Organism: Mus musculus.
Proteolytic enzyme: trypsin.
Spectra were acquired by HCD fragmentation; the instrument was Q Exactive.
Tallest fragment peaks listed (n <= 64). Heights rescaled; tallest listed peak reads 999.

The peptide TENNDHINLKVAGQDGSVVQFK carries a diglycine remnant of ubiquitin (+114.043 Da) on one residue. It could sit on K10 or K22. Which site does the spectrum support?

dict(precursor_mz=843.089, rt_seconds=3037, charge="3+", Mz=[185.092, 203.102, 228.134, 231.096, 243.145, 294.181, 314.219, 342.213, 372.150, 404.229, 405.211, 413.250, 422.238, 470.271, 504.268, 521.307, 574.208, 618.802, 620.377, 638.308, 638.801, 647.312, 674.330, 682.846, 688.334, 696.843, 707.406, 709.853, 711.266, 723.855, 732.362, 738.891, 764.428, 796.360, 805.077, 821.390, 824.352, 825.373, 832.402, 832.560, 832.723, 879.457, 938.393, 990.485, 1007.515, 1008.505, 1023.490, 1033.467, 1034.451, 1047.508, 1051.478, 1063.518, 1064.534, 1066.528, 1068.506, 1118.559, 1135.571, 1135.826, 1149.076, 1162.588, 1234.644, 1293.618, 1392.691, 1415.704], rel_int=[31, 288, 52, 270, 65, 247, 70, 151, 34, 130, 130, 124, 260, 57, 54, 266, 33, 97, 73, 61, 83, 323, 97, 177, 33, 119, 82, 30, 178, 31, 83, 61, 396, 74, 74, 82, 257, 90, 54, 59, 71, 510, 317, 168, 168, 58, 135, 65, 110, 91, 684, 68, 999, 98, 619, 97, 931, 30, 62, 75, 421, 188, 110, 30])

A fit to y8 at 879.457, y10 at 1064.534 and y11 at 1135.571 is obtained with K10 and not with K22. K10 carries the modification: TENNDHINLK[GG]VAGQDGSVVQFK.

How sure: 0.99
Ion assignments: 203.102 -> a2, 228.134 -> int IN, 231.096 -> b2, 294.181 -> y2, 314.219 -> int K[GG]V-CO, 342.213 -> int K[GG]V, 372.150 -> int AGQD, 404.229 -> y3-H2O, 405.211 -> y3-NH3, 413.250 -> int K[GG]VA, 422.238 -> y3, 470.271 -> int NLK[GG], 521.307 -> y4, 574.208 -> b5, 620.377 -> y5, 638.308 -> b10-H2O 2+, 638.801 -> b10-NH3 2+, 647.312 -> b10 2+, 688.334 -> b11-NH3 2+, 696.843 -> b11 2+, 707.406 -> y6, 711.266 -> b6, 723.855 -> b12-NH3 2+, 732.362 -> b12 2+, 738.891 -> y13 2+, 764.428 -> y7, 796.360 -> a7, 824.352 -> b7, 879.457 -> y8, 938.393 -> b8, 990.485 -> y9-NH3, 1007.515 -> y9, 1023.490 -> a9, 1033.467 -> b9-H2O, 1034.451 -> b9-NH3, 1047.508 -> y10-NH3, 1051.478 -> b9, 1064.534 -> y10, 1135.571 -> y11, 1149.076 -> y20 2+, 1234.644 -> y12, 1293.618 -> b10, 1392.691 -> b11